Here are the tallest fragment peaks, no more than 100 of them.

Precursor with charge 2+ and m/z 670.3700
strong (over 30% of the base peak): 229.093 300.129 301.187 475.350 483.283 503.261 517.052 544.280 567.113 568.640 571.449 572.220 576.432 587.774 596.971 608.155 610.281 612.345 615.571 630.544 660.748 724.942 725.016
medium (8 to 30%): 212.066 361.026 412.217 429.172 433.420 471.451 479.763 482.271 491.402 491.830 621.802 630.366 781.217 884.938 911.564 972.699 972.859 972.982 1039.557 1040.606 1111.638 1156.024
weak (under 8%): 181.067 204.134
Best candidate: NNAEIQIKQPGK (prob. 90%)
Modifications: none
Calculated monoisotopic mass: 1338.7256 Da
Mass error: -0.1 ppm
Share of listed intensity explained: 16%
Cleavages seen: 5 of 11
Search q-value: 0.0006
Measured neutral mass: 1338.725 Da
Fragment ions: 204.134 y2 | 212.066 b2-NH3 | 229.093 b2 | 300.129 b3 | 301.187 y3 | 412.217 y4-NH3 | 429.172 b4 | 911.564 y8 | 1039.557 b9 | 1040.606 y9 | 1111.638 y10

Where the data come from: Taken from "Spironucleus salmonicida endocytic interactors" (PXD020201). Species of origin: Spironucleus salmonicida. Native anti-HA co-immunoprecipitation from wild-type and HA-CHC transgenic S. salmonicida trophozoites without cross-linking; SDS-PAGE, Instant blue staining, in-gel trypsin digestion; label-free LC-MS/MS on Orbitrap Fusion Lumos; Scaffold spectral-count filtering. The sample: extract: native anti-HA co-immunoprecipitation eluate. Proteins were cut into peptides with trypsin. The measurements were made on Orbitrap Fusion Lumos.